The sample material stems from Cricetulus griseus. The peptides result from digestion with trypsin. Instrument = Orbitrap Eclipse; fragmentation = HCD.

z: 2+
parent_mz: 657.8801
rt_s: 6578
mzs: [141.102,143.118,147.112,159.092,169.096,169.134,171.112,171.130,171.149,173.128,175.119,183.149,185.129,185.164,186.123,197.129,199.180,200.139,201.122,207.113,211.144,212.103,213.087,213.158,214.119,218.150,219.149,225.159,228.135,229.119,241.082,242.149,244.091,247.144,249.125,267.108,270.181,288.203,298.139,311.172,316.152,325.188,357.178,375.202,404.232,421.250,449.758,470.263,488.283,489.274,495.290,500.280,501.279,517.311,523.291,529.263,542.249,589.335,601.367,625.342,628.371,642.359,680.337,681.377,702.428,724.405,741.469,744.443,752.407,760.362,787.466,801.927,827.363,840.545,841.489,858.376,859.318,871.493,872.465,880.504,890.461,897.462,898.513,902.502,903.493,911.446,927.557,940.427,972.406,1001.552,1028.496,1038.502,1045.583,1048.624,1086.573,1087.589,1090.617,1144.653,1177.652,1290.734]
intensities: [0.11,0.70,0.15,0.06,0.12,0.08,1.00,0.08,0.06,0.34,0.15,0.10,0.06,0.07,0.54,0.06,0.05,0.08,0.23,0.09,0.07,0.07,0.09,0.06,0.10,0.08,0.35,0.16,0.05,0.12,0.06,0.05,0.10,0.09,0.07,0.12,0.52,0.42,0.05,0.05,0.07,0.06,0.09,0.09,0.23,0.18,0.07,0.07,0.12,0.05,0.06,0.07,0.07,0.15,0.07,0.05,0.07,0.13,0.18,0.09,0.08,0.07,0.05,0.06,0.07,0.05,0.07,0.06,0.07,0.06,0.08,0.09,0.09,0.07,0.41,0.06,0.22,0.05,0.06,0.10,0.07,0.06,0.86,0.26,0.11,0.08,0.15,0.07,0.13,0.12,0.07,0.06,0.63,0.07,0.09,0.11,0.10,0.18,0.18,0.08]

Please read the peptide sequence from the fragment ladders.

The 2+ precursor ion, m/z 657.8801, has neutral mass 1313.746 Da.

y ladder as read from the C-terminus, with water plus a proton (19.018) as the base:
y1 147.112: +128.094 = K
y2 218.150: +71.038 = A
y3 404.232: +186.082 = W
y4 517.311: +113.079 = L/I
y6 744.443: +227.132 = a gap, perhaps A + R, or L/I + N, or Q + V
y7 841.489: +97.046 = P
y8 898.513: +57.024 = G
y9 1045.583: +147.070 = F
y10 1144.653: +99.070 = V
The last y ion falls 170.10 short of MH+, which corresponds to a gap, perhaps A + V, or G + L/I

For the b series, read from the N-terminus and start from a proton (1.007):
b2 171.112: +170.105 = a gap, perhaps A + V, or G + L/I
b3 270.181: +99.069 = V

Combined: <gap 170.105>VFGP<gap 227.132>LWAK. These steps give only the mass of each gap. Leu and Ile weigh the same, so both are written L.

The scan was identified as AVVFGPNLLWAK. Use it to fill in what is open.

AV accounts for the 170.105 gap (calc. 170.106).
NL accounts for the 227.132 gap (calc. 227.127).
Calculated mass 1313.750 Da; observed 1313.746 Da.

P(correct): 99%
Assigned peaks: 143.118 -> a2; 147.112 -> y1; 159.092 -> immonium W; 171.112 -> b2; 200.139 -> y2-H2O; 201.122 -> y2-NH3; 212.103 -> PN internal; 218.150 -> y2; 219.149 -> VF-CO internal; 228.135 -> NL internal; 247.144 -> VF internal; 270.181 -> b3; 325.188 -> PNL internal; 404.232 -> y3; 421.250 -> y7²⁺; 449.758 -> y8²⁺; 500.280 -> y4-NH3; 517.311 -> y4; 523.291 -> y9²⁺; 744.443 -> y6; 841.489 -> y7; 898.513 -> y8; 1045.583 -> y9; 1144.653 -> y10